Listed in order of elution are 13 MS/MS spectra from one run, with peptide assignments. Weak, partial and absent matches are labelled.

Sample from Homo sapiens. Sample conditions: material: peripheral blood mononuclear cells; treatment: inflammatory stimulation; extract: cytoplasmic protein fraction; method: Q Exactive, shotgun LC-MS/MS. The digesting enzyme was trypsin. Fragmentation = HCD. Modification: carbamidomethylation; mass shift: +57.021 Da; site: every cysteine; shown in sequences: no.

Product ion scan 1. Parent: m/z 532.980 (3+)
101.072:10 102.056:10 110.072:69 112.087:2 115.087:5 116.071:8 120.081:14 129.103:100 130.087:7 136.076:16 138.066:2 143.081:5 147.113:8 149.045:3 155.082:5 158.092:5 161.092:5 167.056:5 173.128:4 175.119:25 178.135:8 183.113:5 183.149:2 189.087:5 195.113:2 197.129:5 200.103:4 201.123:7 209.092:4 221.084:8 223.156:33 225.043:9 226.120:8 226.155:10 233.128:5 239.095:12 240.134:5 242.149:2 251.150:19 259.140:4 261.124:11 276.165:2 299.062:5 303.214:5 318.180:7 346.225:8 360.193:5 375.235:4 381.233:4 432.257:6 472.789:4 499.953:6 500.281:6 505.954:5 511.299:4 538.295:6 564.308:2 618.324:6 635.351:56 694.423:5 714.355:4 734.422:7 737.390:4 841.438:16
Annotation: y1 +R = 175.12, y2 +T = 276.17, y3 +V = 375.24, y4 +Y = 538.30, y5 +P = 635.35, y5(2+) = 318.18, y6 +V = 734.42, b2 +HI = 251.15, b7(2+) = 432.26, y1-NH3 = 158.09, y2-NH3 = 259.14, y5-NH3 = 618.32, b3-H2O = 346.23, b8-H2O(2+) = 472.79, a2 = 223.16, int. VT-CO = 173.13, int. VT-H2O = 183.11, int. VP = 197.13, int. VT = 201.12, int. PY-CO = 233.13, int. PY = 261.12, int. VPY = 360.19, int. KENK = 500.28, E immonium = 102.06, H immonium = 110.07, R-NH3 immonium = 112.09, Y immonium = 136.08
Top candidate: HIIKENKVPYVTR - high

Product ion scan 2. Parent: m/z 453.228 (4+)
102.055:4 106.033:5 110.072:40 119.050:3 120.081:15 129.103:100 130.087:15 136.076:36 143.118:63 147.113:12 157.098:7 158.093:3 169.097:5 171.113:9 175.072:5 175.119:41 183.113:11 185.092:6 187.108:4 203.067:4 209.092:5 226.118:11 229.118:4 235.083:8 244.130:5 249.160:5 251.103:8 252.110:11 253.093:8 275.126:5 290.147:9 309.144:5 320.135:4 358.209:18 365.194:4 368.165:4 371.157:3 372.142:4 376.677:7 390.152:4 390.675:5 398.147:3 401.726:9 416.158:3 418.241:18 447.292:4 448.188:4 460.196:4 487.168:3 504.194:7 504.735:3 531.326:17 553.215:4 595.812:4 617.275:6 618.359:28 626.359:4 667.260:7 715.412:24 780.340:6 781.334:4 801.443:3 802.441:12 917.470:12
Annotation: y1 +R = 175.12, y2 +D = 290.15, y3 +K = 418.24, y4 +L = 531.33, y5 +S = 618.36, y6 +P = 715.41, y6(2+) = 358.21, y7 +S = 802.44, y7(2+) = 401.73, y8 +D = 917.47, b3 +LNH = 365.19, b5 +HD = 617.28, b5(2+) = 309.14, b6 +Y = 780.34, b6(2+) = 390.68, b8(2+) +ID = 504.74, y1-NH3 = 158.09, int. SP-CO = 157.10, int. DS-CO = 175.07, int. SP = 185.09, int. DS = 203.07, int. ID = 229.12, int. KD = 244.13, int. NH = 252.11, int. HD = 253.09, int. HH = 275.13, int. HHD = 390.15, int. HDY = 416.16, int. NHHD = 504.19, int. HHDY = 553.22, H immonium = 110.07, Y immonium = 136.08
Top candidate: LNHHDYIDSPSLKDR - high

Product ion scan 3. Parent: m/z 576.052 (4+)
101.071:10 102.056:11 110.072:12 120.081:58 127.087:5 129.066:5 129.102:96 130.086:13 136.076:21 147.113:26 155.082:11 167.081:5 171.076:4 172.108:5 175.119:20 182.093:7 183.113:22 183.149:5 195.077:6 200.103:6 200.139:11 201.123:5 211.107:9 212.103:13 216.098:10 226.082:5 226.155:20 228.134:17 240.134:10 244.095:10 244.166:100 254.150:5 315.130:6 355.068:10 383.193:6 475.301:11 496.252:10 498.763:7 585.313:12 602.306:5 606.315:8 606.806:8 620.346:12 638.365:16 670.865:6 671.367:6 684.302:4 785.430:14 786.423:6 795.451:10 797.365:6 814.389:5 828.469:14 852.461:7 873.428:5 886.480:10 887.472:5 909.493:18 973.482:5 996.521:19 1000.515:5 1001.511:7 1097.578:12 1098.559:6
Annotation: y1 +K = 147.11, y2 +P = 244.17, y7 = 828.47, y12(2+) = 620.35, y13(2+) +T = 670.87, b2 +LN = 228.13, b7 = 814.39, y1-H2O = 129.10, y1-NH3 = 130.09, y2-H2O = 226.16, b2-NH3 = 211.11, b7-NH3 = 797.37, a2 = 200.14, int. GGP = 212.10, int. NEA = 315.13, Q immonium = 101.07, E immonium = 102.06, F immonium = 120.08, y13(2+) 13C = 671.37
Top candidate: LNEAKEEFTSGGPLGQKRDPK - fairly high

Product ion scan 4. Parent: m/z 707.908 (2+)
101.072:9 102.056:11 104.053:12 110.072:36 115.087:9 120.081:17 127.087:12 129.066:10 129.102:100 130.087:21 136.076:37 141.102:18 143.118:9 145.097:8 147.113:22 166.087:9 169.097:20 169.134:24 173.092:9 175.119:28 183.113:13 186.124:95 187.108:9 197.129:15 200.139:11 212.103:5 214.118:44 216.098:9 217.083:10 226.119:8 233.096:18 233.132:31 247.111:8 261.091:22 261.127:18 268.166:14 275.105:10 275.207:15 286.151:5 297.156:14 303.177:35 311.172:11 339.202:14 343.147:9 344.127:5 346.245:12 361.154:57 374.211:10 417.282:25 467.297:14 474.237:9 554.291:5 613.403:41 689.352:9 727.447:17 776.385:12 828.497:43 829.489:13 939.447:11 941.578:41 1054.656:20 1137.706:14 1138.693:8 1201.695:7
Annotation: y1 +K = 147.11, y2 +K = 275.21, y3 +A = 346.25, y4 +A = 417.28, y6 +PV = 613.40, y7 +N = 727.45, y8 +T = 828.50, y9 +L = 941.58, y10 +I = 1054.66, y11 +M[Oxidation] = 1201.70, b2 +NV = 214.12, b3 +M[Oxidation] = 361.15, b4 +I = 474.24, y1-H2O = 129.10, y1-NH3 = 130.09, y11-CH4SO = 1137.71, b3-CH4SO = 297.16, b3-H2O = 343.15, b3-NH3 = 344.13, a2 = 186.12, int. PV-CO = 169.13, int. PV = 197.13, int. AK = 200.14, int. NP = 212.10, int. TN = 216.10, int. M[Oxidation]I-CO = 233.13, int. VM[Oxidation] = 247.11, int. M[Oxidation]I = 261.13, int. PVA = 268.17, int. NPV = 311.17, int. PVAA = 339.20, int. M[Oxidation]IL = 374.21, int. PVAAK = 467.30, M immonium = 104.05
Top candidate: NVM[Oxidation]ILTNPVAAKK - high

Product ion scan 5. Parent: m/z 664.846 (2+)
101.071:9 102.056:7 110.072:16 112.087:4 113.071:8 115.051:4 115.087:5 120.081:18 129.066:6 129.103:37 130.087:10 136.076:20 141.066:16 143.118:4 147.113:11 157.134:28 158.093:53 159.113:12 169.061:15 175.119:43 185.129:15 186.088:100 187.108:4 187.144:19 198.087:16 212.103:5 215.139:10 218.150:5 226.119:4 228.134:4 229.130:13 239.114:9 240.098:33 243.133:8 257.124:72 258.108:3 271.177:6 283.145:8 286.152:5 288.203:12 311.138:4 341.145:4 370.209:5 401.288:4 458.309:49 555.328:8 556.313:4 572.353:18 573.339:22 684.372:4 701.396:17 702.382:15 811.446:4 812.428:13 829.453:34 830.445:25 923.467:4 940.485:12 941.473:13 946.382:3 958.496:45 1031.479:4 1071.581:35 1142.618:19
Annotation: y1 +R = 175.12, y2 +L = 288.20, y3 +L = 401.29, y4 +G = 458.31, y5 +N = 572.35, y6 +E = 701.40, y7 +Q = 829.45, y8 +E = 958.50, y9 +L = 1071.58, y10 +A = 1142.62, b2 +NA = 186.09, b3 +A = 257.12, b4 +L = 370.21, y2-NH3 = 271.18, y5-NH3 = 555.33, y6-NH3 = 684.37, y7-H2O = 811.45, y7-NH3 = 812.43, y8-H2O = 940.49, y8-NH3 = 941.47, b2-NH3 = 169.06, b3-H2O = 239.11, b3-NH3 = 240.10, a2 = 158.09, a3 = 229.13, int. AL-CO = 157.13, int. AL = 185.13, int. LE-CO = 215.14, int. LE = 243.13, int. EQ = 258.11, Q immonium = 101.07, E immonium = 102.06, R-NH3 immonium = 112.09
Top candidate: NAALEQENGLLR isolated at M+1 - fairly high

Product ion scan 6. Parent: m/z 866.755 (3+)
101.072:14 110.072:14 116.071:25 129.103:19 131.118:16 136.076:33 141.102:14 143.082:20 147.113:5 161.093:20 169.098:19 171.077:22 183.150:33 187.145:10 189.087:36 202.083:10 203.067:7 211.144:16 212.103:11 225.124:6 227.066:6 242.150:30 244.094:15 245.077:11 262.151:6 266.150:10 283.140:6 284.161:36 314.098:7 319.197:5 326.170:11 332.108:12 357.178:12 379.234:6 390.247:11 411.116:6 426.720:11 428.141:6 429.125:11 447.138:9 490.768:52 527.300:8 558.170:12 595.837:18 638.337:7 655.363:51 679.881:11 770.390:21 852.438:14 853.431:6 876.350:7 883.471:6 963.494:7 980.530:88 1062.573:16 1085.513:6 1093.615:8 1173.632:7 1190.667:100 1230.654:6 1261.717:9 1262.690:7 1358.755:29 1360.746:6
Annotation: y1 +K = 147.11, y3 +SR = 390.25, y4 +H = 527.30, y5 +Q = 655.36, y6 +D = 770.39, y7 +L = 883.47, y8 +P = 980.53, y8(2+) = 490.77, y9 +L = 1093.62, y10 +P = 1190.67, y10(2+) = 595.84, y12 +PA = 1358.76, y12(2+) = 679.88, b2 +ST = 189.09, y1-H2O = 129.10, y5-NH3 = 638.34, y8-NH3 = 963.49, y10-NH3 = 1173.63, y15-NH3(2+) = 853.43, b2-H2O = 171.08, b3-H2O = 284.16, a2 = 161.09, int. PA-CO = 141.10, int. PA = 169.10, int. PL-CO = 183.15, int. SN = 202.08, int. DS = 203.07, int. PL = 211.14, int. NP = 212.10, int. DE-H2O = 227.07, int. LQ = 242.15, int. QD = 244.09, int. DE = 245.08, int. PAP = 266.15, int. NPA = 283.14, int. SDE-H2O = 314.10, int. PLD = 326.17, int. SDE = 332.11, int. LQD = 357.18, int. PAPL = 379.23, int. DSDE = 447.14, Q immonium = 101.07, H immonium = 110.07, Y immonium = 136.08
Top candidate: STLQDSDEYSNPAPLPLDQHSRK - high

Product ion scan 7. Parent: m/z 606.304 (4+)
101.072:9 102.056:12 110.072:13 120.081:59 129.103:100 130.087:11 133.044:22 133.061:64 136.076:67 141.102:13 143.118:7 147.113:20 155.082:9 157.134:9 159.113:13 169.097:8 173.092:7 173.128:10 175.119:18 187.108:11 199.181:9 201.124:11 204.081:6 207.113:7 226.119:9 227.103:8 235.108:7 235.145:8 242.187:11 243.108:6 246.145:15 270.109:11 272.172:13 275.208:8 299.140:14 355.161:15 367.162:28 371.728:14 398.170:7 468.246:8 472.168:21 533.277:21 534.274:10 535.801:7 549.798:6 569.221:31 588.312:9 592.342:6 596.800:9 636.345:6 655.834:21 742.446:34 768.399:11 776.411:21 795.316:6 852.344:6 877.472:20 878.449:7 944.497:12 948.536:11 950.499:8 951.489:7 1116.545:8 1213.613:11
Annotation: y1 +K = 147.11, y2 +K = 275.21, y6 = 742.45, y6(2+) = 371.73, y8 +SD = 944.50, y10 +GN[Deamidated] = 1116.55, y11 +P = 1213.61, y12(2+) +P = 655.83, b2 +IK = 242.19, b6 = 768.40, y1-H2O = 129.10, y1-NH3 = 130.09, int. PGN[Deamidated] = 270.11, int. PEQ = 355.16, int. PPGN[Deamidated] = 367.16, int. YYA = 398.17, int. PEQL = 468.25, int. PGN[Deamidated]SD = 472.17, int. PPGN[Deamidated]SD = 569.22, Q immonium = 101.07, E immonium = 102.06, C(cam) immonium = 133.04, Y immonium = 136.08
Top candidate: IKYYAELCAPPGN[Deamidated]SDPEQLKK - fairly high

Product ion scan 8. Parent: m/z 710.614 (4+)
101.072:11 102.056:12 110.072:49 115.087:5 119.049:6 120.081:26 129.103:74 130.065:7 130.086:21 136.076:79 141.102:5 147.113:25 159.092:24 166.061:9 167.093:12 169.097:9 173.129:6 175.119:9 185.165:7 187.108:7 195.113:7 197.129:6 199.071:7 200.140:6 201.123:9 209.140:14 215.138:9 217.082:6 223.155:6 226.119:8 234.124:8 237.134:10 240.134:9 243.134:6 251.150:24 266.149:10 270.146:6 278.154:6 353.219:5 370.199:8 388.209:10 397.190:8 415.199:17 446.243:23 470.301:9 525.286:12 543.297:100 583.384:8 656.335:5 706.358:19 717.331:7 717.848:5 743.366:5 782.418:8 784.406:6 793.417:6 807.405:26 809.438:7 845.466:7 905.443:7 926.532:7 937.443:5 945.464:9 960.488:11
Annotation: y1 +K = 147.11, y2 +M = 278.15, y4 +PA = 446.24, y5 +P = 543.30, y6 +Y = 706.36, y7 +T = 807.41, b4 = 470.30, b5 +L = 583.38, b8 +QSQ = 926.53, y1-H2O = 129.10, y1-NH3 = 130.09, b3-H2O = 353.22, b14-NH3(2+) = 784.41, int. PPA = 266.15, int. PPAM = 397.19, Q immonium = 101.07, E immonium = 102.06, Y immonium = 136.08
Top candidate: KLEVLQSQKGQESEYGNITYPPAMK isolated at M+1 - fairly high

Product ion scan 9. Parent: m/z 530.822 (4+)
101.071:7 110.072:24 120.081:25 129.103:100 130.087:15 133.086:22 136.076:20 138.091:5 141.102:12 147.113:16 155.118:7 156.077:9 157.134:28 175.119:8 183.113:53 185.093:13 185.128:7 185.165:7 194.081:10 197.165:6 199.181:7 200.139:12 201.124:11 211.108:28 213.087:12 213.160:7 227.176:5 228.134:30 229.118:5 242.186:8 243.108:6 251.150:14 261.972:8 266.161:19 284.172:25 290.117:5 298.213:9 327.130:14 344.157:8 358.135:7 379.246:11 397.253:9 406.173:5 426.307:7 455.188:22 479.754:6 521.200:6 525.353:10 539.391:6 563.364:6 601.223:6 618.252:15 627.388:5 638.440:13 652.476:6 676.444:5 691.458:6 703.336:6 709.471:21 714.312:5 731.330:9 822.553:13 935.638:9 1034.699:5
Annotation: y1 +K = 147.11, y2 +H = 284.17, y3 +L = 397.25, y4 +K = 525.35, y5 +L = 638.44, y6 +A = 709.47, y7 +L = 822.55, y8 +L = 935.64, y9 +V = 1034.70, b2 +LN = 228.13, y1-H2O = 129.10, y1-NH3 = 130.09, y2-H2O = 266.16, y3-H2O = 379.25, b2-NH3 = 211.11, a2 = 200.14, int. LLA = 298.21, int. NPD = 327.13, int. DNQ = 358.14, int. NQY = 406.17, int. LALK = 426.31, int. PDNQ = 455.19, int. DNQY = 521.20, int. PDNQY = 618.25, Q immonium = 101.07, H immonium = 110.07, Y immonium = 136.08
Top candidate: LNPDNQYLKVLLALKLHK - high

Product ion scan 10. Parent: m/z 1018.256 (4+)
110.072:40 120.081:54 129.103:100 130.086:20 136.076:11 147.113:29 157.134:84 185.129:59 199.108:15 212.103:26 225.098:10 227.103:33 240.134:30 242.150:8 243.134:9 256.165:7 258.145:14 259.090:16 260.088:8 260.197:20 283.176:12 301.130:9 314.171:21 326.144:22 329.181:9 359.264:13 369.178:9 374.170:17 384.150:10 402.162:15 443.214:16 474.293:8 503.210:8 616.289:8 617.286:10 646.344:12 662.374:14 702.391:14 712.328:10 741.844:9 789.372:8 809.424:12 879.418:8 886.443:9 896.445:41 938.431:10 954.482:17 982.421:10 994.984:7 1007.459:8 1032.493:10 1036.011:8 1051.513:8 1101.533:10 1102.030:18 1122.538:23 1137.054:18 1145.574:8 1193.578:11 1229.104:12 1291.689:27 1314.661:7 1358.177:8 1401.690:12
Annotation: y1 +K = 147.11, y2 +L = 260.20, y3 +V = 359.26, y4 +D = 474.29, y6 +ST = 662.37, y7 +F = 809.42, y11 = 1291.69, y11(2+) = 646.34, y16(2+) = 954.48, y17(2+) +Y = 1036.01, y18(2+) +M = 1101.53, y19(2+) +A = 1137.05, y20(2+) +I = 1193.58, y21(2+) +A = 1229.10, b2 +AL = 185.13, b3 +E = 314.17, b4 +E = 443.21, b8 = 896.45, b10 +PE = 1122.54, y1-H2O = 129.10, y1-NH3 = 130.09, b8-NH3 = 879.42, b14-H2O(2+) = 741.84, a2 = 157.13, int. PE-CO = 199.11, int. PN = 212.10, int. PE = 227.10, int. EK-H2O = 240.13, int. GLA = 242.15, int. LE = 243.13, int. AIA = 256.17, int. EK = 258.15, int. EE = 259.09, int. YH = 301.13, int. PNN = 326.14, int. SGLA = 329.18, int. PEF = 374.17, int. AMYH = 503.21, H immonium = 110.07, F immonium = 120.08, Y immonium = 136.08, y18(2+) 13C = 1102.03
Top candidate: ALEEKPNNPEFSSGLAIAMYHLDNHPEKQFSTDVLK - high

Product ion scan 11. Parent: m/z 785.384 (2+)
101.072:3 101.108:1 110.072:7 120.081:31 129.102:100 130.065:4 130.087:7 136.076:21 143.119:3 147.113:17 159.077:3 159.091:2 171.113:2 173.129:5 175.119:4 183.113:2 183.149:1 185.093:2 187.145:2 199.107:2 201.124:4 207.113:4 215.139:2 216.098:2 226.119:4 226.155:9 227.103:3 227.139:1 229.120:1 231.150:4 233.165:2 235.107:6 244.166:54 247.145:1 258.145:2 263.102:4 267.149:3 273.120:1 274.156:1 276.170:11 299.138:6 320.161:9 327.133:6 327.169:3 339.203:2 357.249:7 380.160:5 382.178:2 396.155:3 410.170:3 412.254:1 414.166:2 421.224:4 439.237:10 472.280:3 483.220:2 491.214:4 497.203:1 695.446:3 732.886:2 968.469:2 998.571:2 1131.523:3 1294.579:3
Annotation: y1 +K = 147.11, y2 +P = 244.17, y4 +LD = 472.28, y8 = 968.47, y9 +Y = 1131.52, y10 +Y = 1294.58, b2 +FK = 276.17, b3 +Y = 439.24, y1-H2O = 129.10, y1-NH3 = 130.09, y2-H2O = 226.16, y2-NH3 = 227.14, b3-H2O = 421.22, int. SFF = 382.18, int. YYS-H2O = 396.16, int. FFD = 410.17, int. YYS = 414.17, int. FDLD = 491.21, int. SFFD = 497.20, K immonium = 101.11, F immonium = 120.08, Y immonium = 136.08
Top candidate: FKYYSFFDLDPK - medium

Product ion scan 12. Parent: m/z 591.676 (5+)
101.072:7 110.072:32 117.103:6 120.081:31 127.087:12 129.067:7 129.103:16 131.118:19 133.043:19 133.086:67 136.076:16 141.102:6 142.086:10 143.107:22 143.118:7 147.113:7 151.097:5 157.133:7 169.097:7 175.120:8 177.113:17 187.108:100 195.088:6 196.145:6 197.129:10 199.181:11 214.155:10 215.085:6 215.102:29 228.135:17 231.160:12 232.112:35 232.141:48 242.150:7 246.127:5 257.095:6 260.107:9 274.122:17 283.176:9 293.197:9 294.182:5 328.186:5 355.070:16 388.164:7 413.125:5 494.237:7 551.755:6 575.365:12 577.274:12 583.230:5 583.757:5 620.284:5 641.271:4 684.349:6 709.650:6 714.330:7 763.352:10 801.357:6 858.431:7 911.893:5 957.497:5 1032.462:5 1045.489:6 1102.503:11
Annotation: y1 +R = 175.12, y2 +G = 232.14, y4 +FD = 494.24, y5 +M[Oxidation] = 641.27, y10(2+) = 583.76, y19(3+) = 709.65, b2 +DV = 215.10, b3 +L = 328.19, b19(2+) = 1045.49, y5-CH4SO = 577.27, y6-CH4SO = 714.33, y10-CH4SO = 1102.50, y10-CH4SO(2+) = 551.76, a2 = 187.11, int. IAG = 242.15, int. CVQ = 388.16, int. CHD = 413.13, Q immonium = 101.07, H immonium = 110.07, F immonium = 120.08, C(cam) immonium = 133.04
Top candidate: DVLCVQIAGLCHDLGHGPFSHM[Oxidation]FDGR - fairly high

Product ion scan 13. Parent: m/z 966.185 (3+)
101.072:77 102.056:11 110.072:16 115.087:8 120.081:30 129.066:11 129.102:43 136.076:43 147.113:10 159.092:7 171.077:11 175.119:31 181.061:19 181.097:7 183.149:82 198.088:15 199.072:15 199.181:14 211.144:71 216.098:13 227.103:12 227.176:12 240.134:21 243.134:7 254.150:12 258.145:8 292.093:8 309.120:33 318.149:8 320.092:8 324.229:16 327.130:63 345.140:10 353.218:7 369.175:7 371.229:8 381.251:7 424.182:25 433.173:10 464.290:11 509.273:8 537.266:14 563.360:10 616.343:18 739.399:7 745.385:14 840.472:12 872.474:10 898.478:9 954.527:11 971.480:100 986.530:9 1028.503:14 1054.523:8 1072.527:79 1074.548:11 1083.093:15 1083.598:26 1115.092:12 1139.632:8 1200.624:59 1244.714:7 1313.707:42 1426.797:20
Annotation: y1 +R = 175.12, y5 = 616.34, y6 +E = 745.39, y8 +PE = 971.48, y9 +T = 1072.53, y10 +K = 1200.62, y11 +L = 1313.71, y12 +L = 1426.80, y15(2+) +GM[Oxidation]L = 872.47, y17(2+) +ID = 986.53, y20(2+) +GTV = 1115.09, b3 +ESQ = 345.14, y9-H2O = 1054.52, y15-CH4SO(2+) = 840.47, y20-CH4SO(2+) = 1083.09, b2-H2O = 199.07, b3-H2O = 327.13, b4-H2O = 424.18, b5-H2O = 537.27, b18-H2O(2+) = 954.53, a1 = 102.06, int. PL-CO = 183.15, int. SQ-H2O = 198.09, int. LL-CO = 199.18, int. PL = 211.14, int. SQ = 216.10, int. PE = 227.10, int. LL = 227.18, int. GTV-H2O = 240.13, int. EL = 243.13, int. GTV = 258.15, int. GM[Oxidation]L = 318.15, int. DGM[Oxidation] = 320.09, int. PLL = 324.23, int. LGTV = 371.23, int. PLLG = 381.25, int. IDGM[Oxidation] = 433.17, Q immonium = 101.07, y20-CH4SO(2+) 13C = 1083.60
Top candidate: ESQPLLGTVIDGM[Oxidation]LLLKTPEELQAER - fairly high